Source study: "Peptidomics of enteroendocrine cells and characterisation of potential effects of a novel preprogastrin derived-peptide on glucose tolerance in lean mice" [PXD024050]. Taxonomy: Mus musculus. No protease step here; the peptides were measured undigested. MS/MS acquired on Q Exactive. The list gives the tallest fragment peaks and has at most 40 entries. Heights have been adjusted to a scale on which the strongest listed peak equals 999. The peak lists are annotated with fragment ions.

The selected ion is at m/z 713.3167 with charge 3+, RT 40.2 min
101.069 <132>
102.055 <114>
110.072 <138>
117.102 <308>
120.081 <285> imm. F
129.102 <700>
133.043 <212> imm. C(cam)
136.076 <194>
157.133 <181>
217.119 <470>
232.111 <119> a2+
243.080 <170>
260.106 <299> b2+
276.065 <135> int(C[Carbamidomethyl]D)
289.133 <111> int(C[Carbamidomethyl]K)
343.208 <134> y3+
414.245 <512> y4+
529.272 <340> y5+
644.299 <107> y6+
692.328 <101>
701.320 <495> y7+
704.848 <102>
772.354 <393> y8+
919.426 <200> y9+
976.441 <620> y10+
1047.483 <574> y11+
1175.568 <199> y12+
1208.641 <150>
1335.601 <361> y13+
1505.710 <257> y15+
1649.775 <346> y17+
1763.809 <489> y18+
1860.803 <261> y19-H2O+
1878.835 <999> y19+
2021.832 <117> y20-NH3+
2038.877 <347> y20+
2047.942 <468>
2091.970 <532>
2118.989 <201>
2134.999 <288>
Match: VC[Carbamidomethyl]DNGSGLC[Carbamidomethyl]KAGFAGDDAPRA
Estimated confidence: almost certain
Could also be: n/a
Modified residues: carbamidomethylation on C2 and carbamidomethylation on C9; Elemental formula: C86H136N28O32S2; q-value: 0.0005; Order not shown by the fragments: G5-S6, G7-L8, P19-A21